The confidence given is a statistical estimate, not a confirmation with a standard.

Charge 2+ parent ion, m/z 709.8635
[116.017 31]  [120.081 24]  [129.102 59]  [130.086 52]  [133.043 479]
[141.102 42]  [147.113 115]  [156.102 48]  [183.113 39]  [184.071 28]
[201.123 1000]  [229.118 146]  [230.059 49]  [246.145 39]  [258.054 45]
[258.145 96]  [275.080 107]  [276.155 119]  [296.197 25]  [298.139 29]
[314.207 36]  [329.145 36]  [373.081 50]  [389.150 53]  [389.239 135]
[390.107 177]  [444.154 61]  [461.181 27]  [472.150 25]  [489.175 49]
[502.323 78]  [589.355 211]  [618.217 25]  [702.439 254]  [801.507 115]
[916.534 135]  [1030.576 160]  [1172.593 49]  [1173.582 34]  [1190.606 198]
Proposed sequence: DIC[Carbamidomethyl]NDVLSLLEK
Confidence: 99%
Modified residues: carbamidomethylation on C3
Cleavages seen: 10 of 11
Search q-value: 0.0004
Protein match: 14-3-3 protein zeta/delta (Ywhaz, P63101)
Location: 92-103
Neutral mass: 1417.712 Da
Peak identities:
y1: 147.113
y2: 276.155
y3: 389.239
y4: 502.323
y5: 589.355
y6: 702.439
y7: 801.507
y8: 916.534
y9: 1030.576
y10: 1190.606
b2: 229.118
b3: 389.150
b5: 618.217
y1-H2O: 129.102
y1-NH3: 130.086
y2-H2O: 258.145
y10-H2O: 1172.593
y10-NH3: 1173.582
a2: 201.123
C[Carbamidomethyl]N internal: 275.080
LSL-H2O internal: 296.197
LSL internal: 314.207
NDV internal: 329.145
C[Carbamidomethyl]ND internal: 390.107
C[Carbamidomethyl]NDV internal: 489.175
immonium C(cam): 133.043

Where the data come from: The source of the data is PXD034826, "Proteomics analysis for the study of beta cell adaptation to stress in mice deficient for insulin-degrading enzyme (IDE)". The sample was taken from Mus musculus. Sample conditions: strain: NOD; material: pancreatic islets. Protein digestion was performed with trypsin. Mass spectrometer: timsTOF. Note that fragments of known charge are reported as if singly charged.